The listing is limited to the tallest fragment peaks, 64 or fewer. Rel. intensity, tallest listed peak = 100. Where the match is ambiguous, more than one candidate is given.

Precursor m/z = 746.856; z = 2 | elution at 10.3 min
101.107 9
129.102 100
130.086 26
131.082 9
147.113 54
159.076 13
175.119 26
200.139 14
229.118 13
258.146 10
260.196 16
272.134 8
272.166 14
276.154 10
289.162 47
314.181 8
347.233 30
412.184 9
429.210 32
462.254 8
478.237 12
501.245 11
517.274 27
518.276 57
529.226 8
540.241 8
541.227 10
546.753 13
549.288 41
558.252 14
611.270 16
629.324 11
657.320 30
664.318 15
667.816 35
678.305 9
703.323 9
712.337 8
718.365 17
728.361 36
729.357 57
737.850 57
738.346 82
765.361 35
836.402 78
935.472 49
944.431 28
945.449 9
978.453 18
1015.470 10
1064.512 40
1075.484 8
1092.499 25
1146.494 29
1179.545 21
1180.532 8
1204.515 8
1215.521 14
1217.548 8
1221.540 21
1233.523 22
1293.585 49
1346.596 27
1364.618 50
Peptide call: KANDEVATDSDSLK
P(correct): 0.90
Formula: C60H101N17O27; Calculated monoisotopic mass: 1491.7053 Da; Matched intensity: 67%; Cleavages seen: 13 of 13; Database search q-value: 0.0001; Precursor neutral mass: 1491.697 Da; Order not shown by the fragments: none
Identified fragments: y1-H2O (129.102), precursor-NH3(2+) (738.346), y8 (836.402), precursor-H2O(2+) (737.850), y1 (147.113), y13 (1364.618), y9 (935.472), y12 (1293.585), y5 (549.288), y10 (1064.512), b7 (728.361), y7 (765.361), b4 (429.210), y3 (347.233), b6 (657.320), b11 (1146.494), b9 (944.431), b13 (1346.596), y1-NH3 (130.086), b12 (1233.523), y11 (1179.545), y2 (260.196), y6 (664.318), b12-H2O (1215.521), b2 (200.139), b5 (558.252), internal EV (229.118), a6 (629.324), b5-NH3 (541.227), b4-NH3 (412.184), a1 (101.107), y4 (462.254), b3 (314.181), b5-H2O (540.241)

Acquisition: Species listed for the study: Nitratidesulfovibrio vulgaris str. Hildenborough and Methanococcus maripaludis S2. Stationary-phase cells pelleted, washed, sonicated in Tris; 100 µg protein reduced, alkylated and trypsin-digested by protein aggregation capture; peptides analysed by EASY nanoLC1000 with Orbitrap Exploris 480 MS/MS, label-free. Experimental condition: treatment: monoculture; material: whole cells; medium: CCMA medium, anaerobic, 37 °C; time: stationary phase. The digestion used trypsin. The fragmentation method was HCD, and the measurements were made on Orbitrap Exploris 480.